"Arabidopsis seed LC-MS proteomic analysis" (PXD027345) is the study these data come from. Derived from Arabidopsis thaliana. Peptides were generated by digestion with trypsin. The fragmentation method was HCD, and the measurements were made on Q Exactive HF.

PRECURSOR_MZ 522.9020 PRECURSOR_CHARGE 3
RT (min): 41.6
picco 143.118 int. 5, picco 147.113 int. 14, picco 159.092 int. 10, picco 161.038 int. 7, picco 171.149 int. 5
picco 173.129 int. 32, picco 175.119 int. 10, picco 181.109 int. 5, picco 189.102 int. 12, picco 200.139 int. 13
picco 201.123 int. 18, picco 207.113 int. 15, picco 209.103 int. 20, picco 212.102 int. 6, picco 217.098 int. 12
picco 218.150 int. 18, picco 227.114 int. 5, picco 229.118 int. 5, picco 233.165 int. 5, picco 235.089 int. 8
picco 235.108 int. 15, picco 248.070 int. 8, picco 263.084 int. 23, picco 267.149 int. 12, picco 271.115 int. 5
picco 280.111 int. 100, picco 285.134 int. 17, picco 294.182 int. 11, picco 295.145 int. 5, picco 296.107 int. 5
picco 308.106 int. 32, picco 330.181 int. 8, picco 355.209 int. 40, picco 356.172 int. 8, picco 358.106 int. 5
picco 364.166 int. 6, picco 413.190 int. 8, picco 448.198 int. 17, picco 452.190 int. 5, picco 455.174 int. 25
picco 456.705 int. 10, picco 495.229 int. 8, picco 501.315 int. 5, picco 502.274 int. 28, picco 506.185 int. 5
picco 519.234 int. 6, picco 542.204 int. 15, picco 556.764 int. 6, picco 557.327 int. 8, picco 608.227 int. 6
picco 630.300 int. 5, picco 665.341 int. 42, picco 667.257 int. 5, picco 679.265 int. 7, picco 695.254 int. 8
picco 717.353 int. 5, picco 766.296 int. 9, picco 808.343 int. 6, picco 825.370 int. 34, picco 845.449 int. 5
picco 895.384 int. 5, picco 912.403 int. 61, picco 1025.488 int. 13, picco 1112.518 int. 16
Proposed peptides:
  C(cam)FFSLSC(cam)YFHAK (confidence 0.99)
Modifications: carbamidomethylation on C1 and carbamidomethylation on C7
Calculated mass: 1565.6795 Da
Cleavages seen: 10 of 11
Observed mass: 1565.684 Da
Residues the ladder does not order: C1-F2
Assigned peaks: 147.113 = y1+; 181.109 = internal HA-CO; 200.139 = y2-H2O+; 201.123 = y2-NH3+; 207.113 = internal FS-CO; 209.103 = internal HA; 217.098 = internal FS-H2O; 218.150 = y2+; 235.108 = internal FS; 248.070 = internal SC(cam); 267.149 = internal FF-CO; 280.111 = a2+; 285.134 = internal FH; 295.145 = internal FF; 308.106 = b2+; 355.209 = y3+; 356.172 = internal FHA; 413.190 = y6++; 448.198 = internal YFH; 455.174 = b3+; 456.705 = y7++; 502.274 = y4+; 519.234 = internal YFHA; 542.204 = b4+; 556.764 = y9++; 608.227 = internal C(cam)YFH; 630.300 = y10++; 665.341 = y5+; 808.343 = y6-NH3+; 825.370 = y6+; 895.384 = y7-NH3+; 912.403 = y7+; 1025.488 = y8+; 1112.518 = y9+